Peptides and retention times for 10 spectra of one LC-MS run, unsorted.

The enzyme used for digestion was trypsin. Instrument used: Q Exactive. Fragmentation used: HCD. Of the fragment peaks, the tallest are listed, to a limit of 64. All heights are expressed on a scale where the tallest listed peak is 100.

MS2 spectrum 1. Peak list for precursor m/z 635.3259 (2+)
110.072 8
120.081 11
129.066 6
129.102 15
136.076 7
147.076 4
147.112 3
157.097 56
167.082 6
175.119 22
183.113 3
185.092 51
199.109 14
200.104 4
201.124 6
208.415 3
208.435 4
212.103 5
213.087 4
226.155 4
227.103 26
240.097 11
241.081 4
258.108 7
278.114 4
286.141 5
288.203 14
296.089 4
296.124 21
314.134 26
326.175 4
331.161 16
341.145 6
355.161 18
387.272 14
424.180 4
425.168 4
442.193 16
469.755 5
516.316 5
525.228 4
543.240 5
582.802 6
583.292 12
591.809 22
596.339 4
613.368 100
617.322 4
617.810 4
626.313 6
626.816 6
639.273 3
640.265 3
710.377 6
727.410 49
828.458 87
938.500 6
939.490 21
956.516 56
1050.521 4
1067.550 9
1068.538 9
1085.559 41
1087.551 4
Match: SPEQTNPEVLR
Match probability: 99%
Peak assignments:
y5+ 613.368
y7+ 828.458
a2+ 157.097
y8+ 956.516
b2+ 185.092
y6+ 727.410
y9+ 1085.559
b3+ 314.134
PE internal 227.103
y10++ 591.809
y1+ 175.119
b3-H2O+ 296.124
y8-NH3+ 939.490
PEQ internal 355.161
b4+ 442.193
y3+ 387.272
y2+ 288.203
PE-CO internal 199.109
y10-NH3++ 583.292
EQ-H2O internal 240.097
y9-NH3+ 1068.538
y9-H2O+ 1067.550
EQ internal 258.108
precursor-NH3++ 626.816
y8-H2O+ 938.500
y6-NH3+ 710.377
y10-H2O++ 582.802
b2-H2O+ 167.082
NPE internal 341.145
y8-H2O++ 469.755
y4+ 516.316
b5+ 543.240
NP internal 212.103
a3+ 286.141
y5-NH3+ 596.339
b4-NH3+ 425.168
b4-H2O+ 424.180
b5-H2O+ 525.228
b6-H2O+ 639.273
Elution time: 19.3 minutes

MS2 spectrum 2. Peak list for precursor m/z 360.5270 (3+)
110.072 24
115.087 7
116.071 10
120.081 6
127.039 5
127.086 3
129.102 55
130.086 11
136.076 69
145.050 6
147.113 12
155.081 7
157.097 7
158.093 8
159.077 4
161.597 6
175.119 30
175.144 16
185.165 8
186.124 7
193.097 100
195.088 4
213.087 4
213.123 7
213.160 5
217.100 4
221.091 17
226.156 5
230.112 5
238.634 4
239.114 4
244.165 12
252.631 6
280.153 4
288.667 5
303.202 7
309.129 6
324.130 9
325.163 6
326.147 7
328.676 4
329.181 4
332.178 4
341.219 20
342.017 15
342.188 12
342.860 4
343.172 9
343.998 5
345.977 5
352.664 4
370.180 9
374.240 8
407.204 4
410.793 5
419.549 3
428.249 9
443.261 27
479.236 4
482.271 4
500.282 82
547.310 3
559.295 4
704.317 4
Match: KTHGPMSPPK
Match probability: 99%
Peak assignments:
y1-H2O+ 129.102
imm H 110.072
y3+ 341.219
y2+ 244.165
y1+ 147.113
y1-NH3+ 130.086
y4+ 428.249
b7++ 370.180
b2-NH3+ 213.123
b5-NH3++ 252.631
y2-H2O+ 226.156
y5++ 280.153
y6++ 328.676
b4-NH3+ 407.204
y5+ 559.295
Elution time: 9.4 minutes

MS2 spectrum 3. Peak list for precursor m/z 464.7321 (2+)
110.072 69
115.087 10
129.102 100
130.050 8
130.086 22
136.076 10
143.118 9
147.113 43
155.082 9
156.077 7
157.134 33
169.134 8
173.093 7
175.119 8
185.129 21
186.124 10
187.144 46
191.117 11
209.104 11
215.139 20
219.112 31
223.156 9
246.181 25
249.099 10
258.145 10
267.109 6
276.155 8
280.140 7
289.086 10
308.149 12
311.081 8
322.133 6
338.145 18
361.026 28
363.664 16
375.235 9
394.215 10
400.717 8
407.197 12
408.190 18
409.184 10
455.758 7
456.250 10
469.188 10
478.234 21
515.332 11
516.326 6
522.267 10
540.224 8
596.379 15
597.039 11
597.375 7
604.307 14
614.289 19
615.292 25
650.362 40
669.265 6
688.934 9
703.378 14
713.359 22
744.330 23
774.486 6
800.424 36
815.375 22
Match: LAEHAMEK
Match probability: 99%
Peak assignments:
y1-H2O+ 129.102
imm H 110.072
y1+ 147.113
a2+ 157.134
y5+ 615.292
y6+ 744.330
y1-NH3+ 130.086
y7+ 815.375
b2+ 185.129
y4+ 478.234
y7++ 408.190
AEH internal 338.145
y6-H2O++ 363.664
y5++ 308.149
y3+ 407.197
AEHA internal 409.184
EHAM internal 469.188
y2-H2O+ 258.145
b5+ 522.267
y2+ 276.155
Looks chimeric with: KPVNDLSR, charge 2, m/z 464.76; its peaks: y1+ 175.119, y3+ 375.235, y5+ 604.307, y6+ 703.378, y7+ 800.424
Elution time: 10.1 minutes

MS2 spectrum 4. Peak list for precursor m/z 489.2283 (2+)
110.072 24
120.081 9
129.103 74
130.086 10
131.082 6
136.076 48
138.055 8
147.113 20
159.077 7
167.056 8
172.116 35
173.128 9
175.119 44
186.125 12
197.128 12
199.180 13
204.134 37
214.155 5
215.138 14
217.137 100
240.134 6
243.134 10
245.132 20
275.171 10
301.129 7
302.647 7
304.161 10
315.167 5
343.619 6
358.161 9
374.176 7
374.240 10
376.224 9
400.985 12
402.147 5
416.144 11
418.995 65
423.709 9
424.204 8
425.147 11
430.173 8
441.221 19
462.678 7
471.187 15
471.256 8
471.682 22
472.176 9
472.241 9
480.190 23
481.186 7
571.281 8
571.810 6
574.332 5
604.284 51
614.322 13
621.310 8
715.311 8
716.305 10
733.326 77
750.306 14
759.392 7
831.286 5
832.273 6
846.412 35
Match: MLEYHER
Match probability: 99%
Peak assignments:
a2+ 217.137
y5+ 733.326
y4+ 604.284
imm Y 136.076
y1+ 175.119
y6+ 846.412
imm H 110.072
b2+ 245.132
y3+ 441.221
LE-CO internal 215.138
LE internal 243.134
y2+ 304.161
y5-NH3+ 716.305
y5-H2O++ 358.161
y6++ 423.709
y5-H2O+ 715.311
EYH internal 430.173
y4++ 302.647
YH internal 301.129
b3+ 374.176
Elution time: 12.0 minutes

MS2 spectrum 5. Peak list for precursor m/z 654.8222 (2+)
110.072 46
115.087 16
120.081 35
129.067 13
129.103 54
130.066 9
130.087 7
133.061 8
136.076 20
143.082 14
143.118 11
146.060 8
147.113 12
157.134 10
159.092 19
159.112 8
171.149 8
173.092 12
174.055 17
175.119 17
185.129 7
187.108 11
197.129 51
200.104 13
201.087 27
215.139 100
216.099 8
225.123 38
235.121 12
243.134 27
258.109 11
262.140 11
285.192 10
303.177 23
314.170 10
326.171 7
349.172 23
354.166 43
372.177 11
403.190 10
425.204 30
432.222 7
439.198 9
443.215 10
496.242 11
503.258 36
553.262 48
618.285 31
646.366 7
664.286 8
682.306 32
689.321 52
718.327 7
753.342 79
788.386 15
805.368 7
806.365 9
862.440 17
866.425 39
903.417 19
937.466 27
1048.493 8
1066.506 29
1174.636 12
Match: EIEALAEGFSDK
Match probability: 99%
Peak assignments:
a2+ 215.139
y7+ 753.342
y1-H2O+ 129.103
y5+ 553.262
b3-H2O+ 354.166
y8+ 866.425
b2-H2O+ 225.123
imm F 120.081
y6+ 682.306
b4-H2O+ 425.204
y10+ 1066.506
b2+ 243.134
EA internal 201.087
y9+ 937.466
y3+ 349.172
EA-CO internal 173.092
y1+ 147.113
y2+ 262.140
y4+ 496.242
b3+ 372.177
AEG internal 258.109
IEA internal 314.170
AL-CO internal 157.134
b4+ 443.215
y10-H2O+ 1048.493
y1-NH3+ 130.087
AL internal 185.129
Elution time: 38.8 minutes

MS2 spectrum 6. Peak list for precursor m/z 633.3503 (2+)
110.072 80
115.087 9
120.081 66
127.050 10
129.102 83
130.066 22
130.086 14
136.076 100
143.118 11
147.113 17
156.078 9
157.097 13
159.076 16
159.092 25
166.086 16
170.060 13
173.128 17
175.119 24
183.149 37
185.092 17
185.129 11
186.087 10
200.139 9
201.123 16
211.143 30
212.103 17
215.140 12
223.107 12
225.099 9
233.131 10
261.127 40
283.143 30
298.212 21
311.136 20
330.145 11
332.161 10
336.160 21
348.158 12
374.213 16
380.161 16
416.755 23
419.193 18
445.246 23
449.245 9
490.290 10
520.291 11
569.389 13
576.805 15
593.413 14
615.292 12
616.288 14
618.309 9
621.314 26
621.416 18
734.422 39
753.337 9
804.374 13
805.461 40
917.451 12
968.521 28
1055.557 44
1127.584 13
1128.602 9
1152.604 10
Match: LPSYALTFTPR
Match probability: 99%
Peak assignments:
imm Y 136.076
imm F 120.081
y9+ 1055.557
y7+ 805.461
y6+ 734.422
a2+ 183.149
b2+ 211.143
y8+ 968.521
y1+ 175.119
PSYA internal 419.193
y10++ 576.805
PSY internal 348.158
y4+ 520.291
PSY-H2O internal 330.145
y10+ 1152.604
Elution time: 45.3 minutes

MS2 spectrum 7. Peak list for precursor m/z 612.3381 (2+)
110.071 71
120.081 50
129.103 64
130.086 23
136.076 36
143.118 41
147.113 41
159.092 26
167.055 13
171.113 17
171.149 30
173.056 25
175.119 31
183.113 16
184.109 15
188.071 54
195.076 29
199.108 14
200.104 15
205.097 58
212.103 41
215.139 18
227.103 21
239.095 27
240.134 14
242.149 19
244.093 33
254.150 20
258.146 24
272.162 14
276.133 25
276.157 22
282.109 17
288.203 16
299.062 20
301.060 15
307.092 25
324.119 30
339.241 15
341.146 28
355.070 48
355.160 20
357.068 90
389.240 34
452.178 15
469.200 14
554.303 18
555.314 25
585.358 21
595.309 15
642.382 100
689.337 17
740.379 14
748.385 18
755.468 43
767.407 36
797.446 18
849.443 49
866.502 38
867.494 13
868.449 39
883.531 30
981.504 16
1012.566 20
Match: NPEQLGPVIEK
Match probability: 99%
Peak assignments:
y6+ 642.382
y1-H2O+ 129.103
y7+ 755.468
y1+ 147.113
b2+ 212.103
y8-NH3+ 866.502
y3+ 389.240
y8+ 883.531
b3-NH3+ 324.119
b2-NH3+ 195.076
b3+ 341.146
y10++ 555.314
y2-H2O+ 258.146
y1-NH3+ 130.086
y2+ 276.157
y5+ 585.358
GPV internal 254.150
PEQ internal 355.160
y9+ 1012.566
b4-NH3+ 452.178
a2+ 184.109
b4+ 469.200
Elution time: 27.5 minutes

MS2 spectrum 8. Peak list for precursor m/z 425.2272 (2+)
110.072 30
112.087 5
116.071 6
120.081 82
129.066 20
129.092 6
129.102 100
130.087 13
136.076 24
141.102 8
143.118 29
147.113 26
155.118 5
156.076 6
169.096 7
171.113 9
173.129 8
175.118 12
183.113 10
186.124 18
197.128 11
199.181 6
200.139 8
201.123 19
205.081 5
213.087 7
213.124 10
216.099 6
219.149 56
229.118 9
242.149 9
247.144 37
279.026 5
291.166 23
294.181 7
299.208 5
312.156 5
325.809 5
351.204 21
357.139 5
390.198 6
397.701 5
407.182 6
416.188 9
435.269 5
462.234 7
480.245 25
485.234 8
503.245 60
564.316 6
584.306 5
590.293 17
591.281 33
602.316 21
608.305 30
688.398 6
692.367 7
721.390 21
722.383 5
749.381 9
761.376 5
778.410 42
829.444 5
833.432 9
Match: AGLQEGFK
Match probability: 99%
Peak assignments:
y1-H2O+ 129.102
imm F 120.081
y7+ 778.410
y5-NH3+ 591.281
y5+ 608.305
y1+ 147.113
y4+ 480.245
y3+ 351.204
y6+ 721.390
b2+ 129.066
y5-H2O+ 590.293
y1-NH3+ 130.087
b3+ 242.149
y4-H2O+ 462.234
y2+ 294.181
Elution time: 18.6 minutes

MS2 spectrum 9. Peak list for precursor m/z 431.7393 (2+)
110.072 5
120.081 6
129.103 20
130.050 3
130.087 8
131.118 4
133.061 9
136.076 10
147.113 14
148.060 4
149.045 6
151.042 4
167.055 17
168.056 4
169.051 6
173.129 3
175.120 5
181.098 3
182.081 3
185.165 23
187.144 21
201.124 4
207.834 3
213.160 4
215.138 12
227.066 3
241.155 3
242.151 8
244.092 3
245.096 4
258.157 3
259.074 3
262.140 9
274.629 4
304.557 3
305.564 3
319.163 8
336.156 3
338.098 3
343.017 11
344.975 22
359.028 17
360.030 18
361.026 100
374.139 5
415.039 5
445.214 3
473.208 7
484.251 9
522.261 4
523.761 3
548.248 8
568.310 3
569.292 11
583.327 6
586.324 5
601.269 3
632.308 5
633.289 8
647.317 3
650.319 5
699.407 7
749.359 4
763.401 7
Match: VLQM(+15.99)LDK
Match probability: 99%
Peak assignments:
a2+ 185.165
y1-H2O+ 129.103
y1+ 147.113
y2+ 262.140
y1-NH3+ 130.087
y5-NH3+ 633.289
y6-CH4SO+ 699.407
y6+ 763.401
b5-H2O+ 583.327
y5+ 650.319
y5-H2O+ 632.308
y4+ 522.261
b2+ 213.160
Elution time: 15.4 minutes

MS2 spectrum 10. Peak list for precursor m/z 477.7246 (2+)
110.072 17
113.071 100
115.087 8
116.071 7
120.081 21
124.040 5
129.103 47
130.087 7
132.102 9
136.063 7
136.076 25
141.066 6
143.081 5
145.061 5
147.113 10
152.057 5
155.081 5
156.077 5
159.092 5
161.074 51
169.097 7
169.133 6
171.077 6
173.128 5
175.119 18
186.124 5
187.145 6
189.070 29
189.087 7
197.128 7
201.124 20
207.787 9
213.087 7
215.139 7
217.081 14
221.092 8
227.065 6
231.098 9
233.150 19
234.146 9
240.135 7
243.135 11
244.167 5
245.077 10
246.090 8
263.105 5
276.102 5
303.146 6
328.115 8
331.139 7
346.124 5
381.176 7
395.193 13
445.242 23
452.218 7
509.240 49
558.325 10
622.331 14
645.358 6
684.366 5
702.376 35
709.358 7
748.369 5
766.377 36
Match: GMGSLGAM(+15.99)SK
Match probability: 99%
Peak assignments:
a2+ 161.074
y5+ 509.240
y1-H2O+ 129.103
y8+ 766.377
y8-CH4SO+ 702.376
b2+ 189.070
y5-CH4SO+ 445.242
y6+ 622.331
y1+ 147.113
y6-CH4SO+ 558.325
y2+ 234.146
b3+ 246.090
y1-NH3+ 130.087
y4+ 452.218
y7+ 709.358
y3+ 381.176
y7-CH4SO+ 645.358
y8-H2O+ 748.369
MGS internal 276.102
Elution time: 13.5 minutes